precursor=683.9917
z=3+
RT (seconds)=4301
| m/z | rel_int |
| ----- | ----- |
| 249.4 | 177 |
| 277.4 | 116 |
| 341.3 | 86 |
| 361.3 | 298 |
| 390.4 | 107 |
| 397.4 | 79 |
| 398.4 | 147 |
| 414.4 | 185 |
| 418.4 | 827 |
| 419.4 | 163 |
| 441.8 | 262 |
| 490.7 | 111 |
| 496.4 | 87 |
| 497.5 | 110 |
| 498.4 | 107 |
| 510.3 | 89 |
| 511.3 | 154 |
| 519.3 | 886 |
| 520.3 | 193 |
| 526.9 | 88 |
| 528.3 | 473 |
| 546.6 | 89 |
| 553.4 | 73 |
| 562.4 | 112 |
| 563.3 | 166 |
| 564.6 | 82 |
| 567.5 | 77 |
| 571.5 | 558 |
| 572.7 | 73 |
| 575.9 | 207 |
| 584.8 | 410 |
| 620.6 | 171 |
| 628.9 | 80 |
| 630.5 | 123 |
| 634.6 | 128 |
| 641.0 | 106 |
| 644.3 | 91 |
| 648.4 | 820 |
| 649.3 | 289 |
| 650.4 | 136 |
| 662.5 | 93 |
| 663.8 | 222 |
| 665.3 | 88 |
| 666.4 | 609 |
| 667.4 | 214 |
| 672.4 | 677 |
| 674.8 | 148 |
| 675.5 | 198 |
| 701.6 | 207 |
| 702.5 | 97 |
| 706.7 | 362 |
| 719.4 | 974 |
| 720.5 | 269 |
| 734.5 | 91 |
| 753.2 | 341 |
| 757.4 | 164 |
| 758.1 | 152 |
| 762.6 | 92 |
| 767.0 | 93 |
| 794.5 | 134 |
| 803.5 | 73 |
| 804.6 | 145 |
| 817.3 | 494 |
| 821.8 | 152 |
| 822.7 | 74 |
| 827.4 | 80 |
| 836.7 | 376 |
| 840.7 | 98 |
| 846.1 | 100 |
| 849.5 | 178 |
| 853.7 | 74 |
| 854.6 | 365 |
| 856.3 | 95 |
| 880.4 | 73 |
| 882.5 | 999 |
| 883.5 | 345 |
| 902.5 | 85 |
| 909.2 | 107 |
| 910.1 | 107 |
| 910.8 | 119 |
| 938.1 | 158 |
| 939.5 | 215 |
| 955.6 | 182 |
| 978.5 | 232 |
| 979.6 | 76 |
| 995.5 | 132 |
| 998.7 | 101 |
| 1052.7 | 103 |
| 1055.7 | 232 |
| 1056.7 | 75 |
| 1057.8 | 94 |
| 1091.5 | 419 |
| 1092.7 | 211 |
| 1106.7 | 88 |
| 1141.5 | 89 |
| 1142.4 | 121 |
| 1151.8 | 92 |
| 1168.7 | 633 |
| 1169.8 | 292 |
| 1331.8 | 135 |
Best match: QGLDNPQSGTGLYAETGWR, very high, 99%
Monoisotopic mass: 2048.9552 Da | Error: -0.9 ppm | Bond coverage: 8 of 18 | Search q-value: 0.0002 | Residues whose order the peaks leave open: Q1-T10, W18-R19
Ions assigned: 882.5 [y7] | 719.4 [y6] | 519.3 [y4] | 418.4 [y3] | 648.4 [y5] | 1168.7 [b12] | 666.4 [b13^2] | 817.3 [b16^2] | 528.3 [b5 or b11^2] | 584.8 [b12^2] | 836.7 [b17-H2O^2] | 883.5 [y7 M+1] | 361.3 [y2] | 1169.8 [b12 M+1] | 720.5 [y6 M+1] | 441.8 [y7^2] | 520.3 [y4 M+1] | 419.4 [y3 M+1] | 511.3 [b5-NH3] | 1331.8 [b13] | 995.5 [y8] | 1052.7 [y9] | 510.3 [b5-H2O] | 526.9 [y9^2] | 397.4 [b4-NH3] | 880.4 [b9-NH3]

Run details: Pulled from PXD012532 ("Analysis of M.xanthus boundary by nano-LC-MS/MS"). organism=Myxococcus xanthus DK 1622. Experimental condition: strain: DK1622; material: colony cells from interaction zone; medium: CTT agar (1.5%); pairing: wild type with wild type (non-boundary); genotype: wild type. Proteins were subjected to digestion with trypsin. The instrument in this experiment was LTQ Orbitrap Velos; ions were fragmented by CID. Low-resolution MS/MS; allow 0.5 m/z on fragment masses.